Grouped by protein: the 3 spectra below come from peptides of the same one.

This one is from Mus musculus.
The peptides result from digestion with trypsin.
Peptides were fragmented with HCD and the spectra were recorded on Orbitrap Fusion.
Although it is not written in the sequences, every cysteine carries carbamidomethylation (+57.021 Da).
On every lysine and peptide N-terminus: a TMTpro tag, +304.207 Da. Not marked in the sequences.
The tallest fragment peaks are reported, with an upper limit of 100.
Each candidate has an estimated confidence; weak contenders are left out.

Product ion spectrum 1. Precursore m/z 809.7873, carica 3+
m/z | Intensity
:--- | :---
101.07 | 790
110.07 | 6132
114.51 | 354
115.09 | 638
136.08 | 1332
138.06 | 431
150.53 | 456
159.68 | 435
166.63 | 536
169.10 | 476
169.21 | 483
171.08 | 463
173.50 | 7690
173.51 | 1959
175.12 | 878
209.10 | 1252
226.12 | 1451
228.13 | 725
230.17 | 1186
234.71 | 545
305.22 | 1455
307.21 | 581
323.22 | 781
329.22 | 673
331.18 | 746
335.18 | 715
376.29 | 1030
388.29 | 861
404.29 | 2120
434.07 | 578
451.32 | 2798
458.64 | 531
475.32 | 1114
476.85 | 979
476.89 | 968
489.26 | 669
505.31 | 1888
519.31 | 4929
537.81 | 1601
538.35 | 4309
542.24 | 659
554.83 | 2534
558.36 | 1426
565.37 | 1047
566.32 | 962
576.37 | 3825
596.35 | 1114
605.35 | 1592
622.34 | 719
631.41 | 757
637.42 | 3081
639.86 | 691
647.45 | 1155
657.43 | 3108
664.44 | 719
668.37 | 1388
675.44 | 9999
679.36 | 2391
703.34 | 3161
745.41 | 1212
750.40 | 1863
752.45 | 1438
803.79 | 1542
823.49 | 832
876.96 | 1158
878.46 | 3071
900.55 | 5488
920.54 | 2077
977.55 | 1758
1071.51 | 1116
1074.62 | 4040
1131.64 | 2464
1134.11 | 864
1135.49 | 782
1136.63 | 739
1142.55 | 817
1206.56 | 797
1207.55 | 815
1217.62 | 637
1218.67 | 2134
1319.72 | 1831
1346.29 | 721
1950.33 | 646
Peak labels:
451.32 y(1)
538.35 y(2)
637.42 y(3)
752.45 y(4)
823.49 y(5)
920.54 y(6)
977.55 y(7)
1074.62 y(8)
537.81 y(8)++
1131.64 y(9)
566.32 y(9)++
1218.67 y(10)
1319.72 y(11)
876.96 y(15)++
404.29 b(1)
475.32 b(2)
576.37 b(3)
675.44 b(4)
900.55 b(6)
519.31 b(7)++
554.83 b(8)++
605.35 b(9)++
558.36 b(3)-H2O
657.43 b(4)-H2O
596.35 b(9)-H2O++
639.86 b(10)-H2O++
668.37 b(11)-H2O++
745.41 b(13)-H2O++
376.29 a(1)
647.45 a(4)
803.79 precursor-H2O+++
169.10 PA internal
209.10 HA internal
226.12 PQ internal
101.07 immonium Q
110.07 immonium H
305.22 intact tag
Putative IDs:
- VATVPQHATSGPGPADVSK (99%)

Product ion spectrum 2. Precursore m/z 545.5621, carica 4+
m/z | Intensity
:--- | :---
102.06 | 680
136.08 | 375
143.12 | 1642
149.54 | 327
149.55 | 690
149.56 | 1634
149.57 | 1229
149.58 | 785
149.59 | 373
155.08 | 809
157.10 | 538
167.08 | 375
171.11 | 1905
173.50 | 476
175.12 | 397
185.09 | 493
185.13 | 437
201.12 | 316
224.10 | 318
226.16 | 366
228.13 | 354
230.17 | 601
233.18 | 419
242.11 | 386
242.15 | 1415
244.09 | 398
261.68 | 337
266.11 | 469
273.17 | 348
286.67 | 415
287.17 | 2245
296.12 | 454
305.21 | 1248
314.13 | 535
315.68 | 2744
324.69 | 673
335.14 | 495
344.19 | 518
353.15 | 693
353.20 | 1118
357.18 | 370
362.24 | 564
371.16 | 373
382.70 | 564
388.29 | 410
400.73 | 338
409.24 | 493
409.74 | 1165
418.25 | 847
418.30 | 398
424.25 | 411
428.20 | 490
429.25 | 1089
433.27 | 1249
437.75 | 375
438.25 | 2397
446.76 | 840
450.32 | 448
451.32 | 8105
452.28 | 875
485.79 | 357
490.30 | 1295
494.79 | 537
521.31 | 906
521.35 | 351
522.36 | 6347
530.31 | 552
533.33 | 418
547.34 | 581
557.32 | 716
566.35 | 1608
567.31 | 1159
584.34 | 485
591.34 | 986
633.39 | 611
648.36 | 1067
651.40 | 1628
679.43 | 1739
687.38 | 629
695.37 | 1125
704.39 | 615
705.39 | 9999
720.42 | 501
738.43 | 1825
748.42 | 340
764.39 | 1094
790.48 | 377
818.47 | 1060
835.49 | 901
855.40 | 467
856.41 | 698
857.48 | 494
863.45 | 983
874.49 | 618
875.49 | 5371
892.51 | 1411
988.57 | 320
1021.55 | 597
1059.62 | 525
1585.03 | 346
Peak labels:
451.32 y(1)
226.16 y(1)++
522.36 y(2)
261.68 y(2)++
651.40 y(3)
738.43 y(4)
835.49 y(5)
418.25 y(5)++
892.51 y(6)
446.76 y(6)++
1021.55 y(7)
362.24 b(1)
433.27 b(2)
490.30 b(3)
591.34 b(4)
648.36 b(5)
705.39 b(6)
818.47 b(7)
875.49 b(8)
988.57 b(9)
1059.62 b(10)
633.39 y(3)-H2O
720.42 y(4)-H2O
409.24 y(5)-H2O++
874.49 y(6)-H2O
437.75 y(6)-H2O++
687.38 b(6)-H2O
857.48 b(8)-H2O
790.48 a(7)
143.12 GL-CO internal
155.08 GP internal
157.10 PS-CO internal
167.08 PS-H2O internal
171.11 GL internal
185.09 PS internal
185.13 LA internal
224.10 GPS-H2O internal
228.13 GGL internal
242.11 GPS internal
242.15 GLA internal
296.12 PSE-H2O internal
314.13 PSE internal
357.18 AVEG internal
371.16 EGPS internal
102.06 immonium E
305.21 intact tag
Putative IDs:
- GAGTGGLGLAVEGPSEAK (99%)

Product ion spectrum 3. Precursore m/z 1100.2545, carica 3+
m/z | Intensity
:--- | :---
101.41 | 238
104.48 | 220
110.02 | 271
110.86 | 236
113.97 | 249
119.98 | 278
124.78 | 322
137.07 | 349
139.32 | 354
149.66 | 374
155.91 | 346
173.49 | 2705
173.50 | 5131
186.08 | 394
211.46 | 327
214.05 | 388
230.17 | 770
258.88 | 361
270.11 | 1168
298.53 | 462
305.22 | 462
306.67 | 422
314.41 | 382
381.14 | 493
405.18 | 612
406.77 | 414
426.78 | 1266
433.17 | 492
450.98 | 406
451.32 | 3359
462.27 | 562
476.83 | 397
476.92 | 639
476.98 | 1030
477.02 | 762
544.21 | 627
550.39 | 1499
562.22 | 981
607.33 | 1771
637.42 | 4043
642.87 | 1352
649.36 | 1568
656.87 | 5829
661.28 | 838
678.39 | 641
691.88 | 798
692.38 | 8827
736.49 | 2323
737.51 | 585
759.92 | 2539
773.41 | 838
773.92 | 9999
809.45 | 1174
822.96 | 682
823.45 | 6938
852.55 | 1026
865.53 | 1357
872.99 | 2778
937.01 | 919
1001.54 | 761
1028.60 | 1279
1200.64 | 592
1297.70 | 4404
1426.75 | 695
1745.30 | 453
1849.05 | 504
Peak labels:
451.32 y(1)
550.39 y(2)
637.42 y(3)
736.49 y(4)
865.53 y(5)
1028.60 y(6)
1200.64 y(8)
1297.70 y(9)
649.36 y(9)++
1426.75 y(10)
852.55 b(2)
426.78 b(2)++
607.33 b(6)++
656.87 b(7)++
692.38 b(8)++
773.92 b(9)++
823.45 b(10)++
872.99 b(11)++
937.01 b(12)++
1001.54 b(13)++
270.11 PGD internal
433.17 PGDY internal
562.22 PGDYE internal
661.28 PGDYEV internal
305.22 intact tag
Putative IDs:
- KDGSCGVAYVVQEPGDYEVSVK (99%)

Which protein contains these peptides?
Filamin-A (Flna, Q8BTM8).